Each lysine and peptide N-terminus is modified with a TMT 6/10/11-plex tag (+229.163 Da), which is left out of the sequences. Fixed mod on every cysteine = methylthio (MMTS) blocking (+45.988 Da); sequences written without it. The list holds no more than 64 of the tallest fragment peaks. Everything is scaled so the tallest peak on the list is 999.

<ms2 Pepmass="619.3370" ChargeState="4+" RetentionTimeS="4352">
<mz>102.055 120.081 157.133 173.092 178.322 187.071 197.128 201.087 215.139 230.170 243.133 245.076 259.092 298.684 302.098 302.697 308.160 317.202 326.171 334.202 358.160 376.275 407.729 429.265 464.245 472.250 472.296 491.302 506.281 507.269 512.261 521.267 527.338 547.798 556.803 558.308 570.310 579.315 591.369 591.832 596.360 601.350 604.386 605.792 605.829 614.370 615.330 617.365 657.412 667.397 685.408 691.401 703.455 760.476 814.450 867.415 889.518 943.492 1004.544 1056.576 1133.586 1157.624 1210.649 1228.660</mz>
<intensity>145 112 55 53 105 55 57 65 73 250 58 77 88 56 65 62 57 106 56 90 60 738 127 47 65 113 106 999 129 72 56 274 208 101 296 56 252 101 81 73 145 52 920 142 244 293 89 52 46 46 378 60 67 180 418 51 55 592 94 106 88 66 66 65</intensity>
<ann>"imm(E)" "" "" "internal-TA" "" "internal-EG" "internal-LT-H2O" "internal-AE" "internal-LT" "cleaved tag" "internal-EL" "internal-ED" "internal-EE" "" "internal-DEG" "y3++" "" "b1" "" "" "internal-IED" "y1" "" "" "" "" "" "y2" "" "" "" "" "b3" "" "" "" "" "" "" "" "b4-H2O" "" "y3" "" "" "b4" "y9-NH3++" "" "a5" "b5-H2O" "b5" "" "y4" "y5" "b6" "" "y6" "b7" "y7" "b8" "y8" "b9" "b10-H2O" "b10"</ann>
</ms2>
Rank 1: SPLSAEELTAIEDEGVLDK, probability 99%
PTMs: only the fixed ones | Molecular formula: C102[13C]8H182N22[15N]2O39 | Mass error: -0.7 ppm | Explained intensity: 69% | Protein's organism: Mus musculus | Precursor neutral mass: 2473.319 Da | Order taken from the database: P2-L3

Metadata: Species: Mus musculus. Protease: trypsin. Instrument | Orbitrap Fusion Lumos.